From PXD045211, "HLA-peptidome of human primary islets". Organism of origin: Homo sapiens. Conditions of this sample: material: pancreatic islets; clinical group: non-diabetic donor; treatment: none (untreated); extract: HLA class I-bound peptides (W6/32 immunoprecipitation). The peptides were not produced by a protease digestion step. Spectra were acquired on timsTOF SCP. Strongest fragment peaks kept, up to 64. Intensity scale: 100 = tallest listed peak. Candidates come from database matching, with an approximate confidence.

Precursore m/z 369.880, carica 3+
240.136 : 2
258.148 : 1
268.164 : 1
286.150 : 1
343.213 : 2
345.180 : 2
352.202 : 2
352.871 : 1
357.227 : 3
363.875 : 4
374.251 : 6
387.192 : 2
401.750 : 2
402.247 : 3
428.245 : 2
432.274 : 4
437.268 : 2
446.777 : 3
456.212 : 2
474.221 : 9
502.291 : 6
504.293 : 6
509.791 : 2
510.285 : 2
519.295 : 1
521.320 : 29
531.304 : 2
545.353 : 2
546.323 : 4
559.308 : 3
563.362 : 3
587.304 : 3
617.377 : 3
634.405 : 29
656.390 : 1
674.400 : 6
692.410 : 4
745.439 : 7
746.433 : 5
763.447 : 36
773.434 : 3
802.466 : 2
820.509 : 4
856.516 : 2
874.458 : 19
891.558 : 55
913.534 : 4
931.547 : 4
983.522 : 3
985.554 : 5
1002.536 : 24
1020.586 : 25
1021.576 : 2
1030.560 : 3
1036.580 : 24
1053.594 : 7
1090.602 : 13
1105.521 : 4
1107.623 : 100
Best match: SEKELFRKA [99%]
Modifications: none
Molecular formula: C49H82N14O15
Theoretical neutral mass: 1106.6084 Da
Explained intensity: 57%
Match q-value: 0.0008
Protein match: Dual oxidase 2 (DUOX2, Q9NRD8)
Position in protein: 750-758
Protein's organism: Homo sapiens
Observed mass: 1106.618 Da
Order taken from the database: E2-K3, R7-K8
Annotated peaks:
374.251  y3
521.320  y4
634.405  y5
763.447  y6
1020.586  y8
345.180  b3
474.221  b4
587.304  b5
509.791  b8(2+)
357.227  y3-17
504.293  y4-17
617.377  y5-17
745.439  y6-18
437.268  y7-18(2+)
456.212  b4-18
559.308  a5
363.875  precursor-18(3+)
1107.623  precursor
240.136  EK-18 internal
258.148  EK internal
387.192  EKE internal
432.274  FRK internal
545.353  LFRK internal
746.433  y6-18 M+1
1021.576  y8 M+1